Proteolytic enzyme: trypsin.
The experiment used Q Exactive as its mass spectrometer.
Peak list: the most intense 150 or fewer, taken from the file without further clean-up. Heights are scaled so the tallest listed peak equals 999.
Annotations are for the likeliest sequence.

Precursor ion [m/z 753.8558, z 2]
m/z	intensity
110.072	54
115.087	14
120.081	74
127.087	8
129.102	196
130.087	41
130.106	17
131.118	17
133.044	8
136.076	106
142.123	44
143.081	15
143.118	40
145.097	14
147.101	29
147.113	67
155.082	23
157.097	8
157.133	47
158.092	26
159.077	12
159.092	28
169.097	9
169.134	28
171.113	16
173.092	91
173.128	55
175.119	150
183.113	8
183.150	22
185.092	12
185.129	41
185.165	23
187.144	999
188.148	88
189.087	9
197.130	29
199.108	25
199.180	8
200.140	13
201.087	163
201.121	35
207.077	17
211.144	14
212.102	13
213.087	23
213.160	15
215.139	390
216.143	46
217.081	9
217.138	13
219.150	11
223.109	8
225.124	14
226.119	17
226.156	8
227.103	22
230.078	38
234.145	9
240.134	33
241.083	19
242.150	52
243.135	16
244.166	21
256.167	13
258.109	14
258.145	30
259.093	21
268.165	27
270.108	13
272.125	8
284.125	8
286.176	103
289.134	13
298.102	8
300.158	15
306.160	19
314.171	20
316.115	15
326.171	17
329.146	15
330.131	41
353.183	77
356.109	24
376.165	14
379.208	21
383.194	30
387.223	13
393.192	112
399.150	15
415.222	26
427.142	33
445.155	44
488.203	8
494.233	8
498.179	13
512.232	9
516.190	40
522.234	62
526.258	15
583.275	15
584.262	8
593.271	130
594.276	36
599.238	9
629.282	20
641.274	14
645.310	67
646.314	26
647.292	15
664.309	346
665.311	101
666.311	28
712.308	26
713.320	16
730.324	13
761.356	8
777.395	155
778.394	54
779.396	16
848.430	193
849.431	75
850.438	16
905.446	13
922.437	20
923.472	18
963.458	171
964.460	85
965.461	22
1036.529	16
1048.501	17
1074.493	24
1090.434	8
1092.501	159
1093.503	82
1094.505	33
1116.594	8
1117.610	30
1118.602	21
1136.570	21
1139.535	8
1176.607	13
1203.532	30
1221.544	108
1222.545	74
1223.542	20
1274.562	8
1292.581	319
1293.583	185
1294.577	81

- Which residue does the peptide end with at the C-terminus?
  R (arginine).

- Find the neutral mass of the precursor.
  Take the m/z, subtract 1.00728, multiply what remains by 2, and you get 1505.697 Da.

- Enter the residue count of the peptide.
  The peptide has 14 residues.

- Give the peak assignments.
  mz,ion
175.119,y1
306.160,y2
393.192,y3
522.234,y4
593.271,y5
664.309,y6
777.395,y7
848.430,y8
963.458,y9
1092.501,y10
1221.544,y11
1292.581,y12
215.139,b2
286.176,b3
415.222,b4
730.324,b7
158.092,y1-NH3
289.134,y2-NH3
376.165,y3-NH3
1074.493,y10-H2O
1203.532,y11-H2O
1274.562,y12-H2O
197.130,b2-H2O
268.165,b3-H2O
641.274,b6-H2O
187.144,a2
387.223,a4
115.087,AA-CO internal
143.081,AA internal
157.133,IA-CO internal
173.092,AE-CO internal
185.129,IA internal
189.087,ES-CO internal
201.087,AE internal
217.081,ES internal
241.083,EE-H2O internal
256.167,AIA internal
259.093,EE internal
272.125,AAE internal
298.102,EDA-H2O internal
300.158,DAI internal
314.171,IAE internal
316.115,EDA internal
330.131,AEE internal
445.155,AEED internal
188.148,a2 iso1
216.143,b2 iso1
594.276,y5 iso1
665.311,y6 iso1
666.311,y6 iso2
778.394,y7 iso1
779.396,y7 iso2
849.431,y8 iso1
850.438,y8 iso2
964.460,y9 iso1
965.461,y9 iso2
1093.503,y10 iso1
1094.505,y10 iso2
1222.545,y11 iso1
1223.542,y11 iso2
1293.583,y12 iso1
1294.577,y12 iso2

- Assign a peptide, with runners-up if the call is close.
  1. TIAEEDAIAAESMR (99%)

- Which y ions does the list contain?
  y1, y2, y3, y4, y5, y6, y7, y8, y9, y10, y11 and y12.

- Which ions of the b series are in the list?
  b2, b3, b4 and b7.

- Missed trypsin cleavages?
  No missed cleavages.